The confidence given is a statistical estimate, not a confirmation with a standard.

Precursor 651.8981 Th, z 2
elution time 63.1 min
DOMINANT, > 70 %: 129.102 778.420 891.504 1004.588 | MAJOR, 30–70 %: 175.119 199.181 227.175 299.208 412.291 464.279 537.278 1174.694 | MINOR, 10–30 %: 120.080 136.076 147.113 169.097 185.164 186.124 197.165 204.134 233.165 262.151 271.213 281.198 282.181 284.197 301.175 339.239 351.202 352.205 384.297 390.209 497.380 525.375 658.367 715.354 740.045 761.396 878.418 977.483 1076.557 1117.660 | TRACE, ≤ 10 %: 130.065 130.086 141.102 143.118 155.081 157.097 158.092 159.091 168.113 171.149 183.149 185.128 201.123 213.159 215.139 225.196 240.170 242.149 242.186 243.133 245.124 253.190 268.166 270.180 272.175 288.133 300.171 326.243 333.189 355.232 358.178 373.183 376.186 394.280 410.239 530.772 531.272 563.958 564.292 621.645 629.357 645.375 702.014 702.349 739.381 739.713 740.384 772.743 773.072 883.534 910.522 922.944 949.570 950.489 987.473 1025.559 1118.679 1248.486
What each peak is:
| m/z | ion |
|---|---|
| 175.119 | y1 +R |
| 333.189 | y3 +GT |
| 390.209 | y4 +G |
| 537.278 | y5 +F |
| 778.420 | y7 +QL |
| 891.504 | y8 +L |
| 1004.588 | y9 +L |
| 1174.694 | y11 +GI |
| 186.124 | b2 +KG |
| 299.208 | b3 +I |
| 412.291 | b4 +L |
| 525.375 | b5 +L |
| 158.092 | y1-NH3 |
| 373.183 | y4-NH3 |
| 761.396 | y7-NH3 |
| 168.113 | b2-H2O |
| 169.097 | b2-NH3 |
| 281.198 | b3-H2O |
| 282.181 | b3-NH3 |
| 394.280 | b4-H2O |
| 271.213 | a3 |
| 384.297 | a4 |
| 497.380 | a5 |
| 199.181 | internal-IL-CO |
| 227.175 | internal-IL |
| 242.149 | internal-LQ |
| 284.197 | internal-GIL |
| 355.232 | internal-LLQ |
| 120.080 | imm(F) |
Shortlist:
1. KGILLQLFGGTR	almost certain
Molecular formula: C60H103N17O15 | Calculated mass: 1301.7820 Da | Precursor mass error: -0.2 ppm | Matched intensity: 50% | Protein's organism: Homo sapiens | Observed mass: 1301.782 Da | Order not shown by the fragments: Q6-L7, G10-T11

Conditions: Species: Homo sapiens. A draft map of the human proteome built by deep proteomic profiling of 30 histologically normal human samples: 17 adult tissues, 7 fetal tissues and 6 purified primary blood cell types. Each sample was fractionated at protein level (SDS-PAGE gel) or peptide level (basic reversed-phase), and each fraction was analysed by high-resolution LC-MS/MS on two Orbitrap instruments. Sample conditions: clinical group: histologically normal; time: fetal; material: ovary; extract: basic reversed-phase peptide fractionation; method: basic reversed-phase fractionation, LTQ Orbitrap Elite; fraction: 04. The sample was digested using trypsin. Tandem mass spectra were obtained by HCD.